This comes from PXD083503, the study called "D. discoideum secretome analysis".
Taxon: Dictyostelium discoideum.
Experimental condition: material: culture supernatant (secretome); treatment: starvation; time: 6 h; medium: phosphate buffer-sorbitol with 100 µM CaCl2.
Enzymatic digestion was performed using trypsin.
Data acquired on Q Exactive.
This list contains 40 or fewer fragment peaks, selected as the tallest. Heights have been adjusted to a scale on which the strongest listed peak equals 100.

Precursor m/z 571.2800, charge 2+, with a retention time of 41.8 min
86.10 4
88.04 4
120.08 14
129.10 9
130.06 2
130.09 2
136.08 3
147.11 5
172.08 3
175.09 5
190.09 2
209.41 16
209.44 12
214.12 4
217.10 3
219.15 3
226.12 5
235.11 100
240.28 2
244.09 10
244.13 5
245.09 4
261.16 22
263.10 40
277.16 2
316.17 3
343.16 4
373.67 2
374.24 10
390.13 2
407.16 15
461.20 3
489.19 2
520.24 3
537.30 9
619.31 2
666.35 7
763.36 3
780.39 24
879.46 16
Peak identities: immonium L/I at 86.10, a1 at 88.04, immonium F at 120.08, y1-18 at 129.10, y1-17 at 130.09, immonium Y at 136.08, y1 at 147.11, internal VN at 214.12, a2 at 235.11, internal NE at 244.09, y2-17 at 244.13, b2-18 at 245.09, y2 at 261.16, b2 at 263.10, internal YL at 277.16, internal VNE at 343.16, y3 at 374.24, internal NEY at 407.16, internal NEYL at 520.24, y4 at 537.30, y5 at 666.35, y6-17 at 763.36, y6 at 780.39, y7 at 879.46
Putative IDs:
  DFVNEYLNK	secure
Modified residues: none
Elemental formula: C52H76N12O17
Share of listed intensity explained: 83%
Bond coverage: 7 of 8
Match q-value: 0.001
Residues the ladder does not order: D1-F2